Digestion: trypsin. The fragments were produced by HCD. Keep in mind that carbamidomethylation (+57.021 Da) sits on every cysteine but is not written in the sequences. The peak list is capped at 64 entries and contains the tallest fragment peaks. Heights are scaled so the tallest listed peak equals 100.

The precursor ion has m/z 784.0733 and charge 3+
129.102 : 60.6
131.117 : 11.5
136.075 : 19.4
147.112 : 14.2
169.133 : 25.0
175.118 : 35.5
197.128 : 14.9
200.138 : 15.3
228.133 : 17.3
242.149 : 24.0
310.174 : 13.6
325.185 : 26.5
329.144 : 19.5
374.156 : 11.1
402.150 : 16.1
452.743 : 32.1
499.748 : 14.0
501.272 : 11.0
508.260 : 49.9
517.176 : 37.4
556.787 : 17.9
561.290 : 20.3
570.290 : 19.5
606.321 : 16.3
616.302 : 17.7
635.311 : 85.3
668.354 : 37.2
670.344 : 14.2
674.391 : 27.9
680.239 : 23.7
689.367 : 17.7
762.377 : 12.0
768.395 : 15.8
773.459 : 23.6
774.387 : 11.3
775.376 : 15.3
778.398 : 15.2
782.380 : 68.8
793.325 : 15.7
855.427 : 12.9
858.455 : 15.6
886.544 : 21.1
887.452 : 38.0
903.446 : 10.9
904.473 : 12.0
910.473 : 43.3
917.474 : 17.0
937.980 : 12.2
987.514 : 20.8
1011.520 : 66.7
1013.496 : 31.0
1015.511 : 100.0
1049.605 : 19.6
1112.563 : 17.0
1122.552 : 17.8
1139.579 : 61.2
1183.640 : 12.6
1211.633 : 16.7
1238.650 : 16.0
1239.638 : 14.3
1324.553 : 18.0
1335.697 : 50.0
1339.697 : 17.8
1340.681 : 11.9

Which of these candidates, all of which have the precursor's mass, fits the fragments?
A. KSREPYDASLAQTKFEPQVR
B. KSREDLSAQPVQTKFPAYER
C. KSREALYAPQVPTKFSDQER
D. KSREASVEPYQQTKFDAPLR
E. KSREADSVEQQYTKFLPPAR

KSREDLSAQPVQTKFPAYER, listed as B. Matched b and y ions per candidate: 2 for A, 22 for B, 2 for C, 3 for D and 3 for E.

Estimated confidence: 99%
Identified fragments:
| m/z | ion |
|---|---|
| 136.08 | imm(Y) |
| 169.13 | int. PV-CO |
| 175.12 | y1 |
| 197.13 | int. PV |
| 200.14 | int. VQ-CO |
| 228.13 | int. VQ |
| 325.19 | int. QPV |
| 499.75 | b9-NH3++ |
| 501.27 | b4 |
| 508.26 | b9++ |
| 556.79 | b10++ |
| 561.29 | y9-H2O++ |
| 570.29 | y9++ |
| 606.32 | b11++ |
| 616.30 | b5 |
| 635.31 | y5 |
| 668.35 | y11++ |
| 670.34 | b12++ |
| 778.40 | prec-NH3+++ |
| 782.38 | y6 |
| 858.46 | b15++ |
| 887.45 | b8 |
| 910.47 | y7 |
| 987.51 | a9 |
| 1011.52 | y8 |
| 1015.51 | b9 |
| 1112.56 | b10 |
| 1122.55 | y9-NH3 |
| 1139.58 | y9 |
| 1183.64 | a11 |
| 1211.63 | b11 |
| 1238.65 | y10 |
| 1335.70 | y11 |
| 1339.70 | b12 |